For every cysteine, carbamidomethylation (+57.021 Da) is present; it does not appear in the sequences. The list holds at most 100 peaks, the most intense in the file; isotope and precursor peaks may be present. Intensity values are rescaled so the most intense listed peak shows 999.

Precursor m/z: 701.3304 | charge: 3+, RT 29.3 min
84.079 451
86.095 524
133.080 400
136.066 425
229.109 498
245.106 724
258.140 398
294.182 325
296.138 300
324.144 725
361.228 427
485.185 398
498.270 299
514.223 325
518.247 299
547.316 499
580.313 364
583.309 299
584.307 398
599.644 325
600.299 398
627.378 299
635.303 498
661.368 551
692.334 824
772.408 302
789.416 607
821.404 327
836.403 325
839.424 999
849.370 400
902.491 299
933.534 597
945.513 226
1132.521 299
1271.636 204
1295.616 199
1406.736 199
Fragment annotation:
361.228,y(3)
547.316,y(4)
661.368,y(5)
789.416,y(6)
902.491,y(7)
1132.521,y(9)
324.144,b(2)
635.303,b(5)
692.334,b(6)
839.424,b(7)
772.408,y(6)-NH3
821.404,b(7)-H2O
1295.616,b(11)-H2O
296.138,a(2)
498.270,internal WTPI
84.079,immonium K-NH3
86.095,immonium L/I
Candidate: HWTPIGFMDDIQNWTLK (0.99)
Modifications: none
Precursor mass error: -18.9 ppm
Intensity explained: 51%
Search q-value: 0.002
Residues the ladder does not order: H1-W2, T3-I5, T15-K17

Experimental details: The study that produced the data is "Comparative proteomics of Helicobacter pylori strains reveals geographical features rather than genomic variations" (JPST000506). Sample conditions: organism: Helicobacter pylori. The digesting enzyme was trypsin.